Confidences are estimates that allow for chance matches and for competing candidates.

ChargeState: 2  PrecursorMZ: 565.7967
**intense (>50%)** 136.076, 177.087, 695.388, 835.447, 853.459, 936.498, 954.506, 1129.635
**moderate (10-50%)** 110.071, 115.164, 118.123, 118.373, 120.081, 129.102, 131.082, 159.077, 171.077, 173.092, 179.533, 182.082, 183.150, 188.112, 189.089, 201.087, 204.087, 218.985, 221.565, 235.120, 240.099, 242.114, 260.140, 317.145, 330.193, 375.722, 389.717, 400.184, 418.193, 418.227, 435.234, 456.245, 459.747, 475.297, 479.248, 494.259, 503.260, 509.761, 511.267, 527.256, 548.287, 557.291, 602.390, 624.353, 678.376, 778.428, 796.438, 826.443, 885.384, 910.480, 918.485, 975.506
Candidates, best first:
- HPIYLATGTSA	high
PTMs: none | Precursor mass error: +1.8 ppm | Share of listed intensity explained: 56% | Bonds covered: 7 of 10 | Measured neutral mass: 1129.579 Da | Residues whose order the peaks leave open: H1-P2, I3-Y4, S10-A11
Interpreted peaks:
177.09,y2
235.12,b2
511.27,b4
624.35,b5
695.39,b6
796.44,b7
853.46,b8
954.51,b9
159.08,y2-H2O
317.15,y4-H2O
418.19,y5-H2O
975.51,y10-H2O
330.19,b3-H2O
778.43,b7-H2O
389.72,b7-H2O++
835.45,b8-H2O
418.23,b8-H2O++
936.50,b9-H2O
171.08,int TS-H2O
173.09,int AT
189.09,int TS
110.07,imm. H
136.08,imm. Y

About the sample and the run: The sample was taken from Homo sapiens. Experimental condition: material: primary tumor tissue (large intestine); clinical group: mucinous adenocarcinoma; extract: HLA class I peptides (W6/32 immunoprecipitation). The analysis was done without digesting the sample with a protease. For these measurements the instrument was Orbitrap Ascend.